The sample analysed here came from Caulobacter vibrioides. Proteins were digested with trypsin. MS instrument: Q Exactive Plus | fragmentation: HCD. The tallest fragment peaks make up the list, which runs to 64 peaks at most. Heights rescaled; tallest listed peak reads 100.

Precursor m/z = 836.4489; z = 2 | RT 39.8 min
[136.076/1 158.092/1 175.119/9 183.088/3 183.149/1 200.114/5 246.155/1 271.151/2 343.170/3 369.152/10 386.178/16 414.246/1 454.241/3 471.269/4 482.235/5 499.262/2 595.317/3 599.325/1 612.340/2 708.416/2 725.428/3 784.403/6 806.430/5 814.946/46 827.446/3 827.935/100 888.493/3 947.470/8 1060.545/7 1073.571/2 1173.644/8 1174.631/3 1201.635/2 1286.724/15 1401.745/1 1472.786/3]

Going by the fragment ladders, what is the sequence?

The precursor, m/z 836.4489 with charge state 2+, has neutral mass 1670.883 Da.

y ions, from the C-terminus, starting at water plus a proton (19.018):
y1 175.119: +156.101 = R
y2 246.155: +71.036 = A
y4 414.246: +168.091 = a mass that would fit A + P
y5 471.269: +57.023 = G
y6 599.325: +128.056 = Q
y8 784.403: +185.078 = a mass that would fit A + N, or G + Q
y9 947.470: +163.067 = Y
y10 1060.545: +113.075 = L/I
y11 1173.644: +113.099 = L/I
y12 1286.724: +113.080 = L/I
y13 1401.745: +115.021 = D
y14 1472.786: +71.041 = A
Step from the final y ion to the whole peptide (MH+): 199.10 = a mass that would fit A + Q

b series from the N-terminal end, starting value H+ (1.007):
b 200.114: +199.107 = a mass that would fit A + Q
b 271.151: +71.037 = A
b 386.178: +115.027 = D
b 499.262: +113.084 = L/I
b 612.340: +113.078 = L/I
b 725.428: +113.088 = L/I
b 888.493: +163.065 = Y
b 1073.571: +185.078 = a mass that would fit A + N, or G + Q
b 1201.635: +128.064 = Q

So far the sequence reads [199.107 Da]ADLLLY[185.078 Da]QG[168.091 Da]AR, with masses in place of the unread parts. Any L could be I.

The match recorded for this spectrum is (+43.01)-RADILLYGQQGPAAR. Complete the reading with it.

Gap 199.107 -> (+43.01)-R (199.107)
Gap 185.078 -> GQ (185.080)
Gap 168.091 -> PA (168.090)
Peptide mass: 1670.885 Da (calculated).

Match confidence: 0.90
Peaks accounted for:
m/z 136.08: Imm-Y
m/z 158.09: y1-NH3
m/z 175.12: y1
m/z 200.11: b1
m/z 246.16: y2
m/z 271.15: b2
m/z 369.15: b3-NH3
m/z 386.18: b3
m/z 414.25: y4
m/z 454.24: y5-NH3
m/z 471.27: y5
m/z 482.24: b4-NH3
m/z 499.26: b4
m/z 595.32: b5-NH3
m/z 599.33: y6
m/z 612.34: b5
m/z 725.43: b6
m/z 784.40: y8
m/z 827.45: precursor-H2O++
m/z 827.94: precursor-NH3++
m/z 888.49: b7
m/z 947.47: y9
m/z 1060.55: y10
m/z 1073.57: b9
m/z 1173.64: y11
m/z 1201.64: b10
m/z 1286.72: y12
m/z 1401.75: y13
m/z 1472.79: y14